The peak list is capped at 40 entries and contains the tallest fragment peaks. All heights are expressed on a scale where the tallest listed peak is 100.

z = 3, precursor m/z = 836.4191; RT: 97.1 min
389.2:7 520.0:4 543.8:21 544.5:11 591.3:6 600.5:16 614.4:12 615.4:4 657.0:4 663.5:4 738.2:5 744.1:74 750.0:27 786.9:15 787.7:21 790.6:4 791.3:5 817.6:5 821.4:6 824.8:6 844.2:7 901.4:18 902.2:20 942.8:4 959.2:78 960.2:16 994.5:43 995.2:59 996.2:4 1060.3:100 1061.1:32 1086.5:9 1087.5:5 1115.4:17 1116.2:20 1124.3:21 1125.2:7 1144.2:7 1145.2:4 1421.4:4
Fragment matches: 614.4: y5+; 1086.5: y9+; 543.8: y9++; 600.5: y10++; 657.0: y11++; 738.2: y12++; 786.9: y13++; 844.2: y14++; 901.4: y15++; 959.2: y16++; 994.5: y17++; 663.5: y17+++; 1060.3: y18++; 1124.3: y19++; 750.0: y19+++; 389.2: b3+; 520.0: b4+; 591.3: b5+; 821.4: b7+; 1115.4: y19-H2O++ or y19-NH3++; 615.4: y5+ iso1; 1087.5: y9+ iso1
Plausible peptides:
1) FLQMADDNPYIIPEMDPTLRK	0.99
Modified residues: none
Molecular formula: C112H175N27O34S2
Theoretical neutral mass: 2506.2236 Da
Precursor mass error: +4.7 ppm
Intensity explained: 59%
Cleavages seen: 12 of 20
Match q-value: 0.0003
Protein: 2-oxoglutarate dehydrogenase, mitochondrial (KIW84_035600, A0A9D4Y1Z3)
Protein's organism: Pisum sativum
Residues the ladder does not order: F1-L2, P13-D16, P17-K21

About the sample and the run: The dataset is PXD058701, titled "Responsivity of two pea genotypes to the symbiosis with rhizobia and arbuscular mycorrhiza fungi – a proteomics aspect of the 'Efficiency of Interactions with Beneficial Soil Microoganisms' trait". The specimen is from Lathyrus oleraceus. Experimental condition: strain: k-3358 (low responsive); material: root; treatment: non-inoculated control; time: 4 weeks growth; medium: non-sterile soil. Digest: trypsin. The spectra come from LTQ Orbitrap, and fragmentation was by CID. Expect fragment mass errors of up to 0.5 m/z.